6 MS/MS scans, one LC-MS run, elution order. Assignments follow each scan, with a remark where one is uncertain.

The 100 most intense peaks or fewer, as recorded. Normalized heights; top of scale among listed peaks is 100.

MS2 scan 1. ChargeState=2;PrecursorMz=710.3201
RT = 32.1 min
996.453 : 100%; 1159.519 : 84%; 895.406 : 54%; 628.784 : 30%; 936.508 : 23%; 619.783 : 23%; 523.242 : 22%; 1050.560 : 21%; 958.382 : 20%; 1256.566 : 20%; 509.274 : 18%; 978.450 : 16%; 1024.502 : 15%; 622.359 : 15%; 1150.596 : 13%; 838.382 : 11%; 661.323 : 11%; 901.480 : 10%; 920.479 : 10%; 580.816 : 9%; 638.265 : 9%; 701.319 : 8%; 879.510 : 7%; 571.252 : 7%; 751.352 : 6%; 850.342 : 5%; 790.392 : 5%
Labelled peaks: 523.24 y4+; 638.27 y5+; 751.35 y6+; 838.38 y7+; 895.41 y8+; 996.45 y9+; 1159.52 y10+; 1256.57 y11+; 628.78 y11++; 978.45 y9-H2O+; 571.25 y10-H2O++; 619.78 y11-H2O++; 701.32 precursor-H2O++
ID: YPYTGSLDC[Propionamide]AMK [favoured]

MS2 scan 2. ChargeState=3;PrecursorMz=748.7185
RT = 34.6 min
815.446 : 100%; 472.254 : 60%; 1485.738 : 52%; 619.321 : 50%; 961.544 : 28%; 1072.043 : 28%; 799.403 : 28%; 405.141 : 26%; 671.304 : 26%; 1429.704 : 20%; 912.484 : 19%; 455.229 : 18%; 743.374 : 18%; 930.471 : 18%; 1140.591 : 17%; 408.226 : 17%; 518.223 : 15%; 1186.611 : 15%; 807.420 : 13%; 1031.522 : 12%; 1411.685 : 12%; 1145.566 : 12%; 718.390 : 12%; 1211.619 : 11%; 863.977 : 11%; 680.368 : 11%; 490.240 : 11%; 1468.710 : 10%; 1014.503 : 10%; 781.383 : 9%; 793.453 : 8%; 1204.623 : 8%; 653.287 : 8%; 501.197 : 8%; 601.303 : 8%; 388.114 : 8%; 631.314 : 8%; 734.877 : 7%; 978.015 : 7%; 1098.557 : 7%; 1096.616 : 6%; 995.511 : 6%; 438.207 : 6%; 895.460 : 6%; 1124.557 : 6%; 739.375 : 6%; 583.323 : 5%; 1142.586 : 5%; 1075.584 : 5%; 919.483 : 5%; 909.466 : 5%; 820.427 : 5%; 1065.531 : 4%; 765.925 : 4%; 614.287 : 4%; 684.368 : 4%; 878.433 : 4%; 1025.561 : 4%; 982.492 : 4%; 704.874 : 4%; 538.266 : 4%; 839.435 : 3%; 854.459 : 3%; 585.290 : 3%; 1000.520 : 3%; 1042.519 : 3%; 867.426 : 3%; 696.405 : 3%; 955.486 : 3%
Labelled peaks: 472.25 y4+; 619.32 y5+; 718.39 y6+; 815.45 y7+; 408.23 y7++; 930.47 y8+; 1031.52 y9+; 1145.57 y10+; 1485.74 y14+; 743.37 y14++; 807.42 y15++; 978.02 y18++; 405.14 b3+; 518.22 b4+; 631.31 b5+; 1000.52 b9+; 1429.70 b13+; 455.23 y4-NH3+; 1014.50 y9-NH3+; 1468.71 y14-NH3+; 839.44 b7-NH3+; 1411.69 b13-H2O+; 878.43 b16-NH3++
ID: W[Dioxidation]ADIIKPGSVNTDPVFPNNK [probable]

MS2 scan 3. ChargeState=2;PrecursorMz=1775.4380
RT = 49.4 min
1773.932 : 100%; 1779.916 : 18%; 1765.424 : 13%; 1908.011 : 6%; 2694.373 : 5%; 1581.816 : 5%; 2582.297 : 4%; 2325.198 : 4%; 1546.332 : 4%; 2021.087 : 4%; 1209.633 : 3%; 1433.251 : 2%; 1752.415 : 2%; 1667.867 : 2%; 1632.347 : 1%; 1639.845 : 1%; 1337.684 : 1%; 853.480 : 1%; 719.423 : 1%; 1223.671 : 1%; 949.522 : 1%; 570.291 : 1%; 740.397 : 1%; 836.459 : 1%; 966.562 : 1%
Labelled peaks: 719.42 y6+; 949.52 y8+; 1209.63 y10+; 1337.68 y11+; 1581.82 y13+; 1779.92 y15+; 1908.01 y16+; 2021.09 y17+; 2694.37 y23+; 570.29 b6+; 740.40 b8+; 853.48 b9+; 966.56 b10+; 1223.67 b12+; 1639.85 b16+; 836.46 b9-NH3+; 1765.42 precursor-NH3++; 1773.93 precursor++
ID: NVAGDIIGIIQESSEIKPTPFQPYTEVFGIQR at M+3 [uncertain]; NVAGDIIGIIQ[Deamidated]ESSEIKPTPFQPYTEVFGIQR at M+2 [outside chance]

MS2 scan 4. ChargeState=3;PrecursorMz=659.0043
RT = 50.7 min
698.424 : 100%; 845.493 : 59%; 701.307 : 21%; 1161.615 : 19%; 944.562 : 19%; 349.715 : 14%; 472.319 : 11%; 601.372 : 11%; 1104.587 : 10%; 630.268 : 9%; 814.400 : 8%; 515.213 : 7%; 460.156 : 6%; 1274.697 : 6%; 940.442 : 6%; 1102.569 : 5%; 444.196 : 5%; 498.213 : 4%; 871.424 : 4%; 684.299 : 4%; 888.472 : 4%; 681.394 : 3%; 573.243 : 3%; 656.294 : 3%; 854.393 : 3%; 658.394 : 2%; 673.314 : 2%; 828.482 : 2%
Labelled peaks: 701.31 y6+; 814.40 y7+; 1161.62 b10+; 1274.70 b11+; 871.42 b15++
ID: ERMFKPALSTIITDNSK with an aluminium ion in place of three protons (+23.958 Da); the site is not settled [uncertain]

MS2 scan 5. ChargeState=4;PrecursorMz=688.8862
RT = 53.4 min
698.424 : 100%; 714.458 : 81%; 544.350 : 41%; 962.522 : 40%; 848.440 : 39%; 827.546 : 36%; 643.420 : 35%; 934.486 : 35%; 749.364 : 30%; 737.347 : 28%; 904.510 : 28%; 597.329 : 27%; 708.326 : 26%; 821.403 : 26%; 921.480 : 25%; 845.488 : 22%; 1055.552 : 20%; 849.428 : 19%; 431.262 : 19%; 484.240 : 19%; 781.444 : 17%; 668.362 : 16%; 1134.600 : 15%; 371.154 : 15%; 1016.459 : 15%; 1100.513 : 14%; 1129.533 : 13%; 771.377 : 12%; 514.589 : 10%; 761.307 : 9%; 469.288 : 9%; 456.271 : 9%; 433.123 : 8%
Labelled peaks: 431.26 y4+; 544.35 y5+; 643.42 y6+; 714.46 y7+; 827.55 y8+; 708.33 b7+; 821.40 b8+; 934.49 b9+
ID: SLPASDLILAPPVNVDDLALAVINAVK, carrying an aluminium ion in place of three protons (+23.958 Da) at an undetermined site [uncertain]

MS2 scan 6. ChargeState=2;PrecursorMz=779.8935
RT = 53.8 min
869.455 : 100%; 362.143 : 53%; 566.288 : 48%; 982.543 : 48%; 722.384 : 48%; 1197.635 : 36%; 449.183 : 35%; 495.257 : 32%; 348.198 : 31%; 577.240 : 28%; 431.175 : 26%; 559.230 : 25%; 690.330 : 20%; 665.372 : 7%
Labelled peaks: 495.26 y4+; 566.29 y5+; 665.37 y6+; 722.38 y7+; 869.46 y8+; 982.54 y9+; 1197.64 y11+; 362.14 b2+; 449.18 b3+; 577.24 b4+; 690.33 b5+; 431.18 b3-H2O+; 559.23 b4-H2O+
ID: [Formyl]-FWSQIFGVAFSNK [probable]

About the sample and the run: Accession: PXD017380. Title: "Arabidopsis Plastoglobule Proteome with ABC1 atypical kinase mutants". The biological source of the sample is Arabidopsis thaliana. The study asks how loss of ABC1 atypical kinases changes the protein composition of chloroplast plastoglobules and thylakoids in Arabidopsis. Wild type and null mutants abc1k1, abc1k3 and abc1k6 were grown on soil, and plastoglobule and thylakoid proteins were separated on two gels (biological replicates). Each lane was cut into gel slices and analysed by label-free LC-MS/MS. Sample conditions: strain: Col-0; time: 2.5 weeks growth; medium: soil, 16 hour photoperiod. The digesting enzyme was trypsin. Run on Q Exactive.